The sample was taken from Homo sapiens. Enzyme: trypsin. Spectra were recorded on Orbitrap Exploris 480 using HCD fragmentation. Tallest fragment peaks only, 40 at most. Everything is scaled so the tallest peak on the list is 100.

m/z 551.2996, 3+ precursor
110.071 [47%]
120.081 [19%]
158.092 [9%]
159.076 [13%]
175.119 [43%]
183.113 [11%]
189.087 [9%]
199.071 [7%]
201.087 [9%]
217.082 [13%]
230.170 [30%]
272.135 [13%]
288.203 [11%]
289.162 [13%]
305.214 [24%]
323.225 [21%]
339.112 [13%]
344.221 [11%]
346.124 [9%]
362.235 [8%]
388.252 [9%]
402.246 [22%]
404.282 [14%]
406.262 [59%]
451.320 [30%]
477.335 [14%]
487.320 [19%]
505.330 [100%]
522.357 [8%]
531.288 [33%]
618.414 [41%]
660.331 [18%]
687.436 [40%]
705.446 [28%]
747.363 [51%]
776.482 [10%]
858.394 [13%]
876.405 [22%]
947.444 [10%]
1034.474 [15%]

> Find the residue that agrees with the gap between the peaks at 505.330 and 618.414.
The residue mass of leucine or isoleucine (L/I) is 113.084, which matches the gap of 113.084.

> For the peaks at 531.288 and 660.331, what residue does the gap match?
The step is 129.043; glutamate (E) has residue mass 129.043 and matches it.

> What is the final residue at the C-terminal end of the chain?
The residue is arginine (R).

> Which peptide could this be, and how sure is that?
(tmtpro)-TVLSAESEELNR 99%

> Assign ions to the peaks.
175.119 [y1+ +R]; 289.162 [y2+ +N]; 402.246 [y3+ +L]; 531.288 [y4+ +E]; 660.331 [y5+ +E]; 747.363 [y6+ +S]; 876.405 [y7+ +E]; 947.444 [y8+ +A]; 1034.474 [y9+ +S]; 406.262 [b1+ +(tmtpro)-T]; 505.330 [b2+ +V]; 618.414 [b3+ +L]; 705.446 [b4+ +S]; 776.482 [b5+ +A]; 158.092 [y1-NH3+]; 272.135 [y2-NH3+]; 858.394 [y7-H2O+]; 487.320 [b2-H2O+]; 687.436 [b4-H2O+]; 477.335 [a2+]; 159.076 [internal SA]; 189.087 [internal ES-CO]; 199.071 [internal ES-H2O]; 201.087 [internal AE]; 217.082 [internal ES]; 346.124 [internal ESE]; 305.214 [cleaved tag]

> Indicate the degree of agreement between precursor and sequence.
Error in ppm: +1.2 (calculated m/z 551.2989).